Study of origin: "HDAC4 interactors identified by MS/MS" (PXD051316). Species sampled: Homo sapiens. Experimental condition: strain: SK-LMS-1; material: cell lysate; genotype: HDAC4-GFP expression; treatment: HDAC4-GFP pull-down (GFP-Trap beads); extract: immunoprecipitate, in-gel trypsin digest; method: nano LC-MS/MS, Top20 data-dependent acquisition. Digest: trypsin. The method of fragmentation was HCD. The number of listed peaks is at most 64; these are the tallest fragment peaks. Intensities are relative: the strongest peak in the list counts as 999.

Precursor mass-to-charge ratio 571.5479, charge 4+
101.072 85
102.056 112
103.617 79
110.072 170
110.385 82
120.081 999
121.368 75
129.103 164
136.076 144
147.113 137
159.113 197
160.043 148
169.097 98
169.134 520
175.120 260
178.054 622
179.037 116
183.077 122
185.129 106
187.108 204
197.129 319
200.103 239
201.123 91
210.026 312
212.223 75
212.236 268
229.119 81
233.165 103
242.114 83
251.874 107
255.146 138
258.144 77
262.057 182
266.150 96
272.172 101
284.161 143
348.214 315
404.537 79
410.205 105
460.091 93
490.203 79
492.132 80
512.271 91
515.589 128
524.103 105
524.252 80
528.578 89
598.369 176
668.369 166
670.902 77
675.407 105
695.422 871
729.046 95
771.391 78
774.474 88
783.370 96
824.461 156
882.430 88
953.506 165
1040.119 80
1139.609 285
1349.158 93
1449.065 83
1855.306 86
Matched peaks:
101.072: immonium Q
102.056: immonium E
120.081: immonium F
175.120: y1
183.077: b2-NH3
200.103: b2
255.146: y2-NH3
266.150: internal PVS-H2O
272.172: y2
284.161: internal PVS
348.214: y6 2+
512.271: internal PVSVQ[Deamidated]
524.252: b6-H2O
598.369: y5
668.369: y12 2+
695.422: y6
783.370: b9-H2O
824.461: y7
953.506: y8
1139.609: y10
Interpretation: AQSSPASATFPVSVQ[Deamidated]EPPTKPR (prob. 90%)
Modifications: deamidation on Q15; Calculated monoisotopic mass: 2282.1543 Da; Error: +3.6 ppm; Cleavages seen: 9 of 21; Observed mass: 2282.162 Da; Order taken from the database: A1-Q2, S3-F10, P11-V12, S13-V14, P18-K20